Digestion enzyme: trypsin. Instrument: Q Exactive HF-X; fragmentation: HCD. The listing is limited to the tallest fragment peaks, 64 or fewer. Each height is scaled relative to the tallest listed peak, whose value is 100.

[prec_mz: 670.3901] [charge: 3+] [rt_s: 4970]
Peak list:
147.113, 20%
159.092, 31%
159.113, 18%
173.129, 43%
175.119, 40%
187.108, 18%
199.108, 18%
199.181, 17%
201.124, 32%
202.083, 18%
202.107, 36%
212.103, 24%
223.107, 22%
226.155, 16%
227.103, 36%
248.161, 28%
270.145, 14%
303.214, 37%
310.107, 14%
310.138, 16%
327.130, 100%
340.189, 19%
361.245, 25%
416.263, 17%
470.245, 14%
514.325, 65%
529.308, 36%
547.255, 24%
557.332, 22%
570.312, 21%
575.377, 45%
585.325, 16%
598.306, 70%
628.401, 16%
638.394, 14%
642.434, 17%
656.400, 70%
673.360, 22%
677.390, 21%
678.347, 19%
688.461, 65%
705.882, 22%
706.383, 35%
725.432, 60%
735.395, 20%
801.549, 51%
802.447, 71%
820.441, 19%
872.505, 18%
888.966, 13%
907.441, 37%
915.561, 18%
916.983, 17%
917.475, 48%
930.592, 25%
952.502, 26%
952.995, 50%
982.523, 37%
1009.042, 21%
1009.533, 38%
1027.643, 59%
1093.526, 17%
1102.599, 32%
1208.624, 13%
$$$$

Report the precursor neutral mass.
Computed: 2008.148 Da. Method: (m/z − 1.00728) × 3.

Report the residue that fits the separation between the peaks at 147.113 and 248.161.
The difference is 101.048, which corresponds to threonine (T), residue mass 101.048.

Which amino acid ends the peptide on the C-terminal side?
Lysine (K).

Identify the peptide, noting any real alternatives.
1) VKLDSIPNDPELLTILTK - 0.99

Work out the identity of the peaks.
internal-PND at 327.130, b6 at 656.400, y9++ at 514.325, y6 at 688.461, y9 at 1027.643, y7 at 801.549, y5 at 575.377, b9 at 982.523, y2 at 248.161, y8 at 930.592, y3 at 361.245, y12++ at 677.390, y1 at 147.113, internal-PEL at 340.189, b16-H2O++ at 872.505, a6 at 628.401, b6-H2O at 638.394, b11 at 1208.624

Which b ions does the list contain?
b6, b9 and b11.